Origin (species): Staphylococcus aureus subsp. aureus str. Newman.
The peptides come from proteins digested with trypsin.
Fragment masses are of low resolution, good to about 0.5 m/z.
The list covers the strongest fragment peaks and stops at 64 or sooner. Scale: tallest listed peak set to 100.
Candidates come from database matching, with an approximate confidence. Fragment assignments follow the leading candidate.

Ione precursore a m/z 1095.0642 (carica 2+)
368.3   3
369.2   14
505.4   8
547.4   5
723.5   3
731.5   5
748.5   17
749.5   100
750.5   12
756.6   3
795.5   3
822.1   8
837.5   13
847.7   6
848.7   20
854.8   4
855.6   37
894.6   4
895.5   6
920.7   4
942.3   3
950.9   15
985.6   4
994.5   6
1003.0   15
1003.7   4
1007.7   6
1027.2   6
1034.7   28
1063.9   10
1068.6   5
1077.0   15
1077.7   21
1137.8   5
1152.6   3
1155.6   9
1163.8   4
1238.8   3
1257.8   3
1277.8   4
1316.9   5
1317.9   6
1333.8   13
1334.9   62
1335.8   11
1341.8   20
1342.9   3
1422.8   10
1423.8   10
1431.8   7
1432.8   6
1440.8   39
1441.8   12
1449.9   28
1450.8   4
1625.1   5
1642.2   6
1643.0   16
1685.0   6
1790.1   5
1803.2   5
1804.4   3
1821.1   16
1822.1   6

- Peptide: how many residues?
  A total of 20 residues.

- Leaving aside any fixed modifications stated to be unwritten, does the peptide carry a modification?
  Yes, it carries a heavy SILAC label on K7, a heavy SILAC label on K17 and a heavy SILAC label on R20.

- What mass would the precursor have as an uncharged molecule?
  The value is 2188.114 Da, the product of (m/z − 1.00728) and 2.

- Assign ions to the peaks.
  y3 (369.2); y4 (505.4); y6 (749.5); y7 (848.7); y9 (1034.7); y10 (1163.8); y11 (1277.8); y12 (1334.9); y13 (1449.9); y15 (1643.0); y15++ (822.1); y16 (1790.1); b5 (547.4); b8 (855.6); b11 (1155.6); b13 (1341.8); b14 (1440.8); b16 (1685.0); b17 (1821.1); y6-H2O (731.5); y12-H2O (1316.9); y12-NH3 (1317.9); y13-H2O (1431.8); y15-H2O (1625.1); b7-NH3 (723.5); b8-H2O (837.5); b9-H2O (894.6); b11-H2O (1137.8); b14-H2O (1422.8); b14-NH3 (1423.8); y18++ or b19++ (1003.0); y6 13C (750.5); y12 13C (1335.8); b13 13C (1342.9); b14 13C (1441.8); y13 13C (1450.8); b17 13C (1822.1)

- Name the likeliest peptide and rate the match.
  ALSQFGK(+8)DGNEGEVPFK(+8)PSR(+10)
Posterior probability: 99%

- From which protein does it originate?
  Aconitate hydratase A (acnA, P63433), residues 66 to 85.

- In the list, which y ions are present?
  y3, y4, y6, y7, y9, y10, y11, y12, y13, y15 and y16.

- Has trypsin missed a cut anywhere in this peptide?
  No.

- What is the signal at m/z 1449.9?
  Peak at m/z 1449.9, assigned y13: the last 13 residues (DGNEGEVPFKPSR), charge 1+.